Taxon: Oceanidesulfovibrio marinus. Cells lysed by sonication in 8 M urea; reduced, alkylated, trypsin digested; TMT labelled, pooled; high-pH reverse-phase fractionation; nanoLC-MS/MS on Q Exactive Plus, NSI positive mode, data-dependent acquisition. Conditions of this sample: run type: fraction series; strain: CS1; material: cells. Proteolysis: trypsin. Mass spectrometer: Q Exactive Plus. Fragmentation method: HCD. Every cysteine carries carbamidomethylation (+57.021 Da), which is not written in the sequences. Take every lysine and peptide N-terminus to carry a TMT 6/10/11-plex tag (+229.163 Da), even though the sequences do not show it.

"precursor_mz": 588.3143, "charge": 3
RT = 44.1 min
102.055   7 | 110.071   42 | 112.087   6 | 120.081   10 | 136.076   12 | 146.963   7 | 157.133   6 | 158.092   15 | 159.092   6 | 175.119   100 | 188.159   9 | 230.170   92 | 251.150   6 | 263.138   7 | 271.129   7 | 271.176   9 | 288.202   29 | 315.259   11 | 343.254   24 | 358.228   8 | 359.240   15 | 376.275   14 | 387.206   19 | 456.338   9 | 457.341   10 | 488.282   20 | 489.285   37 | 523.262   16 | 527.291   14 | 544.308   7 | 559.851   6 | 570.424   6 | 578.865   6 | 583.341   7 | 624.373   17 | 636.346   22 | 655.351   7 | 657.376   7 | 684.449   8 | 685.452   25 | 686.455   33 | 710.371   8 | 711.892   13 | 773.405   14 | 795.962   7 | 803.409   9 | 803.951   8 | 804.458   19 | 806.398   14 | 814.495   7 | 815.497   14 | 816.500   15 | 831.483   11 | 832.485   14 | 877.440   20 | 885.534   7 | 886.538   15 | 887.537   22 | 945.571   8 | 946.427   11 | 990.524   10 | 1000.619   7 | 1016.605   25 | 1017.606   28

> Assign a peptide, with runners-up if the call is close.
QWFDAIHLQGYR
Assignment confidence: high, 99%

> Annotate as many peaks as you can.
ion	m/z
imm(H)	110.07
imm(R-NH3)	112.09
imm(F)	120.08
imm(Y)	136.08
y1-NH3	158.09
imm(W)	159.09
y1	175.12
intact tag	230.17
b1	358.23
y6²⁺	387.21
y4	523.26
b2	544.31
y5	636.35
y6	773.41
b4	806.40
b5	877.44
b6	990.52

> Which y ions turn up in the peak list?
y1, y4, y5 and y6.